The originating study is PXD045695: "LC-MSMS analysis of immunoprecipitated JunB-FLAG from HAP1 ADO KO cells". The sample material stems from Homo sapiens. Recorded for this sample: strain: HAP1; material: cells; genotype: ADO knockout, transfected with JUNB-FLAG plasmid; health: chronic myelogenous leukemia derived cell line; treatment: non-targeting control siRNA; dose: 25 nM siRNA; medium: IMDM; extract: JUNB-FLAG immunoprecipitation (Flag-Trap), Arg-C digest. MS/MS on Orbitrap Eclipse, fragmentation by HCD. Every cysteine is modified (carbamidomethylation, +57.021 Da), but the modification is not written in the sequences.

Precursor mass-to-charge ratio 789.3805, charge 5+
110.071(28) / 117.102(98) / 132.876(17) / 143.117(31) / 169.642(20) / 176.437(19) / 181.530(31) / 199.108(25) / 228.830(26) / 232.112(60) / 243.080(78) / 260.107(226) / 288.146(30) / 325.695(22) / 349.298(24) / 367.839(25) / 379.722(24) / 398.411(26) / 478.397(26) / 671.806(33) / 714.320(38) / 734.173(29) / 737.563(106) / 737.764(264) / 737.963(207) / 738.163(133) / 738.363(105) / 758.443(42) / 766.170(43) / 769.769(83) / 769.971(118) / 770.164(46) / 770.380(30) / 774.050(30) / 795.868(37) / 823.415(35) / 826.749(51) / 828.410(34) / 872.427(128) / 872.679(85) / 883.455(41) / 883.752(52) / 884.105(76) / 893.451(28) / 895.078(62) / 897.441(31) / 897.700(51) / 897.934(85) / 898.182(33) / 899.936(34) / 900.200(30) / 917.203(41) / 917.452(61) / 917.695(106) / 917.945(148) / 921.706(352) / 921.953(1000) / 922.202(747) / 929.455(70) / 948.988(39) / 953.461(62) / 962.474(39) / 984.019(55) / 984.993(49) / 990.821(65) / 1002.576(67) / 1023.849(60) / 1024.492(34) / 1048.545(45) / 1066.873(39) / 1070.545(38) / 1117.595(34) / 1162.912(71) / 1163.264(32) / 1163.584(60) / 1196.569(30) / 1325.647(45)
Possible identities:
1. VCPTCQQVLAHGDASSHQALHAARDDDFPSLQAIAR (prob. 0.90)
Cleavages seen: 10 of 35
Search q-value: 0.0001
Protein: E3 ubiquitin-protein ligase ZNF598 (ZNF598, Q86UK7)
Taxon: Homo sapiens
Precursor neutral mass: 3941.866 Da
Order not shown by the fragments: V1-C2, P3-Q7, L9-A10, G12-Q18, A19-H21, A22-D26, F28-P29, S30-R36
Peaks accounted for: y7 (758.44), y9 (1002.58), y10 (1117.60), y15^2 (823.42), y18^2 (984.02), y25^3 (883.75), y26^3 (929.46), y28^3 (990.82), y29^3 (1023.85), y34^5 (737.56), b2 (260.11), a2 (232.11), imm(H) (110.07), y34^5+i (737.76), y34^5+2i (737.96), y34^5+3i (738.16)